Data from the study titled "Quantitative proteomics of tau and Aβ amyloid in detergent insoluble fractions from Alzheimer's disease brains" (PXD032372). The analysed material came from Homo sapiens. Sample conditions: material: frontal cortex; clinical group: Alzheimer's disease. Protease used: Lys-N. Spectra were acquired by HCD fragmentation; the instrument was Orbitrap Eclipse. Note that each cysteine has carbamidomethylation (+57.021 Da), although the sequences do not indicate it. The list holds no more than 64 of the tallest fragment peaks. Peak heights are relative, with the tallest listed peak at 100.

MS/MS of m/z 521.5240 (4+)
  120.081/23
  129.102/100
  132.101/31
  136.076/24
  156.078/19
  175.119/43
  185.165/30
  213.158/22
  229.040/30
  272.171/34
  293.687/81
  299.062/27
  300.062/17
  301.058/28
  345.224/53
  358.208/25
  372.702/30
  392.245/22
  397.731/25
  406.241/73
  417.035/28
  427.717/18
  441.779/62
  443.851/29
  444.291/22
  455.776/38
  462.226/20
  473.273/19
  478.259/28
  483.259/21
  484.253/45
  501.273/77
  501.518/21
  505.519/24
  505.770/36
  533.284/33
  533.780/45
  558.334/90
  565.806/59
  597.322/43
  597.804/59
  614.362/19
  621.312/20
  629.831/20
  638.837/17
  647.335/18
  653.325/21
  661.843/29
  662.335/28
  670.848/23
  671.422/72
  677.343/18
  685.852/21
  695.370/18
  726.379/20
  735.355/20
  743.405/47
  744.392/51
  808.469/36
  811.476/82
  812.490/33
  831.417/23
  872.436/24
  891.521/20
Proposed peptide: KRSELEEQQM[Oxidation]HLNVGLR [0.99]
Precursor mass error: +1.4 ppm
Explained intensity: 40%
From protein: Cytoplasmic dynein 1 heavy chain 1 (DYNC1H1, Q14204)
Taxon: Homo sapiens
Observed mass: 2082.067 Da
Annotated peaks: y1 at 175.119 | y3 at 345.224 | b7-H2O^2 at 427.717 | y4 at 444.291 | y8^2 at 478.259 | b4-H2O at 483.259 | b4-NH3 at 484.253 | b4 at 501.273 | parent-CH4SO^4 at 505.519 | parent-CH4SO^4 iso1 at 505.770 | y9-NH3^2 at 533.780 | y5 at 558.334 | y10-NH3^2 at 597.804 | b5 at 614.362 | y11-CH4SO^2 at 638.837 | y11-H2O^2 at 661.843 | y11-NH3^2 at 662.335 | y11^2 at 670.848 | y6 at 671.422 | b6-NH3 at 726.379 | y12^2 at 735.355 | b6 at 743.405 | y7 at 808.469 | b7 at 872.436